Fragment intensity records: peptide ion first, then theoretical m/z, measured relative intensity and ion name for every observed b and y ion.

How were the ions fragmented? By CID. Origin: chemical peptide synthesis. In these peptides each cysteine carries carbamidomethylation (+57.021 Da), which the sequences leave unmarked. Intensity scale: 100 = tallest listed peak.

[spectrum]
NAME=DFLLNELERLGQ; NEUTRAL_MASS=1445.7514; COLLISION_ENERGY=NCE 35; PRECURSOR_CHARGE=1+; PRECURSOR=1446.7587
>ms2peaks
(473.283,5) <y4>,(715.410,9) <y6>,(732.356,2) <b6>,(844.452,2) <y7>,(958.495,2) <y8>,
(1071.579,3) <y9>,(1130.584,9) <b9>,(1184.663,3) <y10>,(1243.668,2) <b10>,(1300.690,13) <b11>,
(1331.732,100) <y11>

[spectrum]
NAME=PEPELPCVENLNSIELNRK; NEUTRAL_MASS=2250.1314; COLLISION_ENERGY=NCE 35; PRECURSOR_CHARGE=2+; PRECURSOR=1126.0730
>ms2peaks
(453.198,2) <b4>,(530.341,2) <y4>,(566.282,5) <b5>,(659.383,5) <y5>,(772.468,1) <y6>,
(843.436,15) <y14²⁺>,(859.500,3) <y7>,(899.978,11) <y15²⁺>,(922.434,2) <b8>,(973.543,4) <y8>,
(1013.025,100) <y17²⁺>,(1051.476,3) <b9>,(1053.020,4) <b18²⁺>,(1077.547,3) <y18²⁺>,(1086.627,3) <y9>,
(1200.670,8) <y10>,(1278.604,1) <b11>,(1329.712,7) <y11>,(1392.646,1) <b12>,(1428.781,3) <y12>,
(1588.811,2) <y13>,(1592.762,1) <b14>,(1685.864,46) <y14>,(1721.805,2) <b15>,(1798.948,3) <y15>

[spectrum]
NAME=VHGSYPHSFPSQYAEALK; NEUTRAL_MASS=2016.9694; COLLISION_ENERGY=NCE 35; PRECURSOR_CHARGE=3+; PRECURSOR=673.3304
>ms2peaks
(237.135,12) <b2>,(294.156,1) <b3>,(331.234,2) <y3>,(389.685,6) <b7²⁺>,(433.201,8) <b8²⁺>,
(503.764,10) <y9²⁺>,(506.735,8) <b9²⁺>,(531.314,2) <y5>,(544.251,3) <b5>,(577.298,4) <y10²⁺>,
(620.814,2) <y11²⁺>,(689.344,2) <y12²⁺>,(694.377,2) <y6>,(737.870,10) <y13²⁺>,(744.339,3) <b13²⁺>,
(778.363,2) <b7>,(779.857,2) <b14²⁺>,(819.402,2) <y14²⁺>,(822.436,4) <y7>,(844.379,5) <b15²⁺>,
(862.918,4) <y15²⁺>,(865.395,2) <b8>,(879.897,7) <b16²⁺>,(891.428,100) <y16²⁺>,(909.468,3) <y8>,
(936.439,4) <b17²⁺>,(1006.520,30) <y9>,(1012.464,3) <b9>,(1153.589,5) <y10>,(1240.621,5) <y11>

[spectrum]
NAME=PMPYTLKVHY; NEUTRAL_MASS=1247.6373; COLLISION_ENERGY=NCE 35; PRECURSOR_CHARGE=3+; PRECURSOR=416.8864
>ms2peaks
(182.081,8) <y1>,(229.101,14) <b2>,(319.140,2) <y2>,(326.153,1) <b3>,(330.197,2) <y5²⁺>,
(380.721,1) <y6²⁺>,(462.253,2) <y7²⁺>,(489.217,1) <b4>,(510.779,100) <y8²⁺>,(534.289,7) <b9²⁺>,
(546.303,3) <y4>,(576.299,12) <y9²⁺>,(590.264,1) <b5>,(659.388,2) <y5>,(760.435,4) <y6>

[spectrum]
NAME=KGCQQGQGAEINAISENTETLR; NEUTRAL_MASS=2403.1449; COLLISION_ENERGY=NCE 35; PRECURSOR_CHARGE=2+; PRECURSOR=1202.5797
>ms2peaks
(389.251,4) <y3>,(474.213,3) <b4>,(518.293,5) <y4>,(602.271,6) <b5>,(619.341,7) <y5>,
(624.315,2) <y11²⁺>,(659.293,6) <b6>,(671.812,3) <b13²⁺>,(680.857,2) <y12²⁺>,(728.354,1) <b14²⁺>,
(733.384,22) <y6>,(771.870,1) <b15²⁺>,(787.352,12) <b7>,(809.408,3) <y15²⁺>,(836.391,3) <b16²⁺>,
(844.373,7) <b8>,(862.427,13) <y7>,(873.437,2) <y16²⁺>,(893.413,2) <b17²⁺>,(901.948,3) <y17²⁺>,
(915.410,11) <b9>,(949.458,100) <y8>,(965.977,3) <y18²⁺>,(1008.458,2) <b19²⁺>,(1030.006,5) <y19²⁺>,
(1044.453,23) <b10>,(1058.982,3) <b20²⁺>,(1062.543,25) <y9>,(1110.021,7) <y20²⁺>,(1115.524,5) <b21²⁺>,
(1133.580,37) <y10>,(1138.532,26) <y21²⁺>,(1157.537,41) <b11>,(1247.623,56) <y11>,(1271.580,10) <b12>,
(1342.617,14) <b13>,(1360.707,45) <y12>,(1455.701,36) <b14>,(1489.749,25) <y13>,(1542.733,4) <b15>,
(1560.786,8) <y14>,(1617.808,35) <y15>,(1671.776,11) <b16>,(1745.866,6) <y16>,(1785.818,7) <b17>,
(1802.888,25) <y17>,(1886.866,2) <b18>,(1930.947,4) <y18>